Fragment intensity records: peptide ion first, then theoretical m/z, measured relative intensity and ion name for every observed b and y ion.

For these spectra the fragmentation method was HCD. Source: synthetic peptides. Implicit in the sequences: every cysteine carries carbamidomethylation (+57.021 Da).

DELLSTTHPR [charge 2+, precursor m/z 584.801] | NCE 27
[
175.119 <2> [y1]
245.077 <65> [b2]
272.172 <25> [y2]
306.167 <1> [y5(2+)]
349.683 <5> [y6(2+)]
358.161 <65> [b3]
406.225 <14> [y7(2+)]
409.231 <9> [y3]
462.767 <25> [y8(2+)]
471.245 <11> [b4]
510.278 <11> [y4]
527.288 <5> [y9(2+)]
558.277 <4> [b5]
611.326 <23> [y5]
659.325 <1> [b6]
698.358 <100> [y6]
760.372 <1> [b7]
811.442 <49> [y7]
897.431 <5> [b8]
924.526 <12> [y8]
]

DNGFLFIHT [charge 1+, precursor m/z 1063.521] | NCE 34
[
230.077 <14> [b2]
257.124 <100> [y2]
287.099 <48> [b3]
370.208 <19> [y3]
434.167 <47> [b4]
517.277 <16> [y4]
547.251 <28> [b5]
630.361 <6> [y5]
694.320 <15> [b6]
777.429 <1> [y6]
807.404 <3> [b7]
834.451 <2> [y7]
944.462 <6> [b8]
948.494 <2> [y8]
]

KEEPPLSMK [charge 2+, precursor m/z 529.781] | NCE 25
[
147.113 <15> [y1]
258.145 <7> [b2]
278.153 <11> [y2]
336.691 <2> [y6(2+)]
365.185 <14> [y3]
387.187 <27> [b3]
575.322 <8> [y5]
672.375 <90> [y6]
694.377 <8> [b6]
781.409 <13> [b7]
801.417 <53> [y7]
912.450 <26> [b8]
930.460 <100> [y8]
]